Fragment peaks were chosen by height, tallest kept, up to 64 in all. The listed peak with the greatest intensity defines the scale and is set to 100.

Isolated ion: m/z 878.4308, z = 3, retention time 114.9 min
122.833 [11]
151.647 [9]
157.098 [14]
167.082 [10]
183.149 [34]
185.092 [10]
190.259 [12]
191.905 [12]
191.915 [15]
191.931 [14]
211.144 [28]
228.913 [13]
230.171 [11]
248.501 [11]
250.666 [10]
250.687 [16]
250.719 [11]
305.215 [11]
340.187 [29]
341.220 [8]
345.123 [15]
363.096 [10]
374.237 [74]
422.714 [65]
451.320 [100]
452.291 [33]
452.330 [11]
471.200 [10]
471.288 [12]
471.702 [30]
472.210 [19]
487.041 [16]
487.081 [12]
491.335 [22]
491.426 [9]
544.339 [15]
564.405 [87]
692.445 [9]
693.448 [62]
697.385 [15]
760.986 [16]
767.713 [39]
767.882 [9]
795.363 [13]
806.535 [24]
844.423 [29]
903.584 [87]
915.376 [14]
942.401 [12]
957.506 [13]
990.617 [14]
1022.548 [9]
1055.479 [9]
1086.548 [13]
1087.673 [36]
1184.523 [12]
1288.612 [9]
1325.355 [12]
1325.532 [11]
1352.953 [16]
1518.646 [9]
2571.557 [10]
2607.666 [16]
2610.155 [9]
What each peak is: {"internal PS-CO": 157.098, "internal PS-H2O": 167.082, "internal PL-CO": 183.149, "internal PS": 185.092, "internal PL": 211.144, "cleaved tag": 305.215, "internal PLE": 340.187, "internal C(+57.02)PS": 345.123, "internal SDC(+57.02)": 363.096, "y1": 451.320, "y5^2": 452.291, "b2-H3PO4": 471.288, "b1": 472.210, "y7^2": 544.339, "y2": 564.405, "y3": 693.448, "b4-H3PO4": 697.385, "b4": 795.363, "y4": 806.535, "b5-H3PO4": 844.423, "y5": 903.584, "b5": 942.401, "b6-H3PO4": 957.506, "y6": 990.617, "b6": 1055.479, "b7-H3PO4": 1086.548, "y7": 1087.673, "b7": 1184.523, "b9-H3PO4": 1288.612}
Assignment: (+304.21)-S(+79.97)PPEM(+15.99)LESDC(+57.02)PSPLELK(+304.21) [99%]
PTMs: a TMTpro tag on the N-terminus, phosphorylation on S1, oxidation on M5, carbamidomethylation on C10 and a TMTpro tag on K17
Chemical formula: C98[13C]14H184N21[15N]4O40PS2
Monoisotopic mass: 2632.2663 Da
Precursor mass error: +1.6 ppm
Explained intensity: 57%
Bonds covered: 12 of 16
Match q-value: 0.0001
Measured neutral mass: 2632.271 Da
Residues the ladder does not order: P2-E4, S8-C10

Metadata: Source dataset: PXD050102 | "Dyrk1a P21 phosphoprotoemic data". Sample organism: Mus musculus. Sample conditions: material: whole brain; time: postnatal day 21; extract: phosphopeptide immunoaffinity enrichment. Protease used: trypsin. Acquisition: HCD on Orbitrap Fusion.